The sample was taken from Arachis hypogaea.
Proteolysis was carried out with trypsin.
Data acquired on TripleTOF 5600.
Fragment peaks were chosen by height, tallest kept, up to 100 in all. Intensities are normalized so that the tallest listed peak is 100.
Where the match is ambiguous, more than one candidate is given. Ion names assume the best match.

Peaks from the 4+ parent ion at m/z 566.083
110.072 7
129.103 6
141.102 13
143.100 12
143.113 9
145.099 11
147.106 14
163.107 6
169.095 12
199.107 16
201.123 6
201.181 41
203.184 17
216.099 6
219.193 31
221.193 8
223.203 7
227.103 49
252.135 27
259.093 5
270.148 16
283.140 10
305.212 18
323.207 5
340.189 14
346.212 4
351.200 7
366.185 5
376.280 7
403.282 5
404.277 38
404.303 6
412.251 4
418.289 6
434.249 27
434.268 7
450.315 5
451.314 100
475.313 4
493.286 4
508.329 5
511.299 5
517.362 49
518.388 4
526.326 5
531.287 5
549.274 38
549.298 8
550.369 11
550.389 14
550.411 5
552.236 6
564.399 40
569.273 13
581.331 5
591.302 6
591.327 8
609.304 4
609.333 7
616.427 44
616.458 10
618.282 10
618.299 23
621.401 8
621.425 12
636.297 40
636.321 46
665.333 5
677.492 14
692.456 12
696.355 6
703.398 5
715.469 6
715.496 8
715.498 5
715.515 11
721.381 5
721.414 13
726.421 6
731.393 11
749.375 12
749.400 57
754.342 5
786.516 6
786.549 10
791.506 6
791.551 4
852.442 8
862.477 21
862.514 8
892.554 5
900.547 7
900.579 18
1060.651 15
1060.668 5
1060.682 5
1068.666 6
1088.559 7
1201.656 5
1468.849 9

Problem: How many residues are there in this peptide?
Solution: It has 16 residues.

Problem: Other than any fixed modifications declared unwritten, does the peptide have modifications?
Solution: Yes. Mods: an iTRAQ 8-plex tag on the N-terminus, deamidation on N2 and an iTRAQ 8-plex tag on K16.

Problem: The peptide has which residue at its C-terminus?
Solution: Lysine (K).

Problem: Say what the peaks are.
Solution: 305.21 [tag ion] | 434.25 [b1] | 451.31 [y1] | 549.27 [b2] | 550.39 [y2] | 618.30 [b3-H2O] | 621.43 [y3] | 636.32 [b3] | 692.46 [y4] | 731.39 [b4-H2O] | 749.40 [b4] | 862.48 [b5] | 892.55 [y6] | 1060.67 [y8] | 1088.56 [b7] | 1201.66 [b8]

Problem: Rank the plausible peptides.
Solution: [iTRAQ8plex]-EN[Deamidated]SIIPEIPATVAAVK[iTRAQ8plex]
Match confidence: 0.99

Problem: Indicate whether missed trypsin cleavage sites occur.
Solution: There are none.

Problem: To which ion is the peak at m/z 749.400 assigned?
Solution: Identity of m/z 749.400: b4 - the first 4 residues (ENSI), charge 1+.

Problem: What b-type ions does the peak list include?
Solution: b1, b2, b3, b4, b5, b7 and b8.

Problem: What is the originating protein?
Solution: quinol--cytochrome-c reductase (Ahy_B06g084479, A0A444YS04), residues 121 to 136 (other genes whose proteins hold it: 2).